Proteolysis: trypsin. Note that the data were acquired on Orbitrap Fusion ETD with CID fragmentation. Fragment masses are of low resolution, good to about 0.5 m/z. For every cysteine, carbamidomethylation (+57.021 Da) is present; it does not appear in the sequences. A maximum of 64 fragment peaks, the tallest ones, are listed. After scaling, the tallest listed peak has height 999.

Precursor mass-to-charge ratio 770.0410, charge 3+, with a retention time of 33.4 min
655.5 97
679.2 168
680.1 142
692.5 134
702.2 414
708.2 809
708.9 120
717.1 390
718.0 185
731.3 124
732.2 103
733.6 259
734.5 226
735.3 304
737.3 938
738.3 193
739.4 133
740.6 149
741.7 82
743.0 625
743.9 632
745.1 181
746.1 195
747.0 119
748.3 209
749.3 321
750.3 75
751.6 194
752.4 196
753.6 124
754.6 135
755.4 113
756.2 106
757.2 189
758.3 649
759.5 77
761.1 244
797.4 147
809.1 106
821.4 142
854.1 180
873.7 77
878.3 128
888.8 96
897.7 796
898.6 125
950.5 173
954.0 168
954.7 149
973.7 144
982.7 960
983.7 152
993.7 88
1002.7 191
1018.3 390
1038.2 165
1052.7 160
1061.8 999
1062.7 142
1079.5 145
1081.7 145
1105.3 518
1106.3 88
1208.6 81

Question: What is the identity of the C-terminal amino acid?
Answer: Lysine, symbol K.

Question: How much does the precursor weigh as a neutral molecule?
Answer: The calculation (m/z − 1.00728) × 3 returns 2307.101 Da.

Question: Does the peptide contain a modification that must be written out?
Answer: No, nothing to report.

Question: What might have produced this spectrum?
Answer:
1) VSSAGLSLKKEEEEEEEEASK [secure]

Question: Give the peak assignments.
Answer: 692.5 [y6 or b19 3+]; 708.2 [y19 3+]; 733.6 [y12 2+]; 737.3 [y20 3+]; 797.4 [y13 2+]; 809.1 [b15 2+]; 821.4 [y7]; 854.1 [y14 2+]; 873.7 [b16 2+]; 897.7 [y15 2+]; 950.5 [y8]; 954.0 [y16 2+]; 982.7 [y17 2+]; 1002.7 [b18 2+]; 1018.3 [y18 2+]; 1038.2 [b19 2+]; 1061.8 [y19 2+]; 1079.5 [y9]; 1081.7 [b20 2+]; 1105.3 [y20 2+]; 1208.6 [y10]

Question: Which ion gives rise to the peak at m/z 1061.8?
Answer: The peak at m/z 1061.8 is y19 2+: the last 19 residues (SAGLSLKKEEEEEEEEASK), charge 2+.

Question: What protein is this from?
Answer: Alpha-internexin (Ina, P46660), residues 439 to 459.

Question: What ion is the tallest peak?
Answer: Assignment for m/z 1061.8: y19 2+, i.e. the last 19 residues (SAGLSLKKEEEEEEEEASK), charge 2+.